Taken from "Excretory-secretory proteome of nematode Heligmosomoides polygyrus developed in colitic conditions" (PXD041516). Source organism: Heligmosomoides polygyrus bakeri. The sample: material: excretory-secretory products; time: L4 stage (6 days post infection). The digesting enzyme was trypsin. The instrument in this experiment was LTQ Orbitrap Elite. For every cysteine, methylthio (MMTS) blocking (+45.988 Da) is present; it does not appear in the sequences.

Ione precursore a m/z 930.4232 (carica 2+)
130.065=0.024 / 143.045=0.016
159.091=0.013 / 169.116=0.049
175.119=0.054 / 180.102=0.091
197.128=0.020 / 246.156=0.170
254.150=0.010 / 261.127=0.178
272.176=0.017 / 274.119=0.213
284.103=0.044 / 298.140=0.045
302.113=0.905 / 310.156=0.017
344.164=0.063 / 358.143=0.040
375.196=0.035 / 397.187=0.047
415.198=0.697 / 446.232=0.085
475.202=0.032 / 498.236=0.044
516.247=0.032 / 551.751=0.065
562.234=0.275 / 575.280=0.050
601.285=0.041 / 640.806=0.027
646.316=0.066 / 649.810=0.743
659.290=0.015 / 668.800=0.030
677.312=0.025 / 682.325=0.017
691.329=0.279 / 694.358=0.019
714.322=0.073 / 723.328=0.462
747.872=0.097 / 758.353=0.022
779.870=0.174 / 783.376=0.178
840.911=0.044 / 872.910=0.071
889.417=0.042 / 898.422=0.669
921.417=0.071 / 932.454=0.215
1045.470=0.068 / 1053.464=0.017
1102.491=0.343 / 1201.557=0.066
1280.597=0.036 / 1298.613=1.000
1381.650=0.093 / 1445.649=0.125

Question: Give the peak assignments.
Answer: 175.12 y1; 246.16 y2; 375.20 y3; 446.23 y4; 575.28 y5; 646.32 y6; 783.38 y7; 1045.47 y9; 1102.49 y10; 551.75 y10(2+); 1201.56 y11; 601.29 y11(2+); 1298.61 y12; 649.81 y12(2+); 1445.65 y13; 723.33 y13(2+); 779.87 y14(2+); 872.91 y15(2+); 302.11 b2; 415.20 b3; 562.23 b4; 659.29 b5; 758.35 b6; 1280.60 y12-H2O; 640.81 y12-H2O(2+); 1381.65 y13-CH4SO; 691.33 y13-CH4SO(2+); 714.32 y13-H2O(2+); 747.87 y14-CH4SO(2+); 840.91 y15-CH4SO(2+); 284.10 b2-H2O; 397.19 b3-H2O; 498.24 b4-CH4SO; 694.36 b6-CH4SO; 274.12 a2; 898.42 precursor-CH4SO(2+); 921.42 precursor-H2O(2+); 197.13 internal-PV; 254.15 internal-PVG; 261.13 internal-IM[+15.9949]; 344.16 internal-M[+15.9949]PV; 516.25 internal-PVGFD; 159.09 imm W

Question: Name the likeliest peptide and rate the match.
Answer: DWIM[+15.9949]PVGFDHAEAEAR
Posterior probability: 99%

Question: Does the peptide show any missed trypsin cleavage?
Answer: None present.

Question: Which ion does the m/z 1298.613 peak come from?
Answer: The ion y12 accounts for m/z 1298.613: the last 12 residues (PVGFDHAEAEAR), charge 1+.

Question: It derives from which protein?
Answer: Reticulocalbin-3 (HPBE_LOCUS7240, A0A183FJM4), residues 210 to 225.